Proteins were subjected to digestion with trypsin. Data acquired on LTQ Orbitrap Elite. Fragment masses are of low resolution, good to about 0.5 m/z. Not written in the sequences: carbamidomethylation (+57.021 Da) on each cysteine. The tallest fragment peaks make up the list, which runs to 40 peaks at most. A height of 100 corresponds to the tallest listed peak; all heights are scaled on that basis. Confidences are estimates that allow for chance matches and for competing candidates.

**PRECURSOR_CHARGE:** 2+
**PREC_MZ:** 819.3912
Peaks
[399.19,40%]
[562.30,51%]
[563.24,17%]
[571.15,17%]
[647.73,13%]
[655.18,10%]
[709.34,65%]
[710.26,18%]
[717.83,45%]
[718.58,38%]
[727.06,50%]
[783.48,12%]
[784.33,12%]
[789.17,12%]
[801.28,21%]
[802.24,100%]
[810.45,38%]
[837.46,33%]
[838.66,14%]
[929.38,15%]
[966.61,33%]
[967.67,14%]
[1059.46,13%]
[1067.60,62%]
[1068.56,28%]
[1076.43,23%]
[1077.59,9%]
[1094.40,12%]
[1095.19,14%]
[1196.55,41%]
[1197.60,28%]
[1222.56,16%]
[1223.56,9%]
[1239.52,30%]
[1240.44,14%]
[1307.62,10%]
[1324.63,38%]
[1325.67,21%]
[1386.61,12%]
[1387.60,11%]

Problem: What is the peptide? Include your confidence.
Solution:
1. ANQQETEQFYFTK(+4.03) | 0.99

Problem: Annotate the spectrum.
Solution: y3 = 399.19; y4 = 562.30; y4 M+1 = 563.24; b5 = 571.15; b6-NH3 = 655.18; y5 = 709.34; y5 M+1 = 710.26; y11^2 = 727.06; b7 = 801.28; precursor-H2O^2 = 810.45; y6 = 837.46; b8 = 929.38; y7 = 966.61; y7 M+1 = 967.67; b9-NH3 = 1059.46; y8 = 1067.60; y8 M+1 = 1068.56; b9 = 1076.43; b9 M+1 = 1077.59; y9 = 1196.55; y9 M+1 = 1197.60; b10-NH3 = 1222.56; b10-NH3 M+1 = 1223.56; b10 = 1239.52; b10 M+1 = 1240.44; y10-NH3 = 1307.62; y10 = 1324.63; y10 M+1 = 1325.67; b11 = 1386.61; b11 M+1 = 1387.60

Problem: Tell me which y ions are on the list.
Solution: y3, y4, y5, y6, y7, y8, y9, y10 and y11.

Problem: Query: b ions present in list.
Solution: b5, b7, b8, b9, b10 and b11.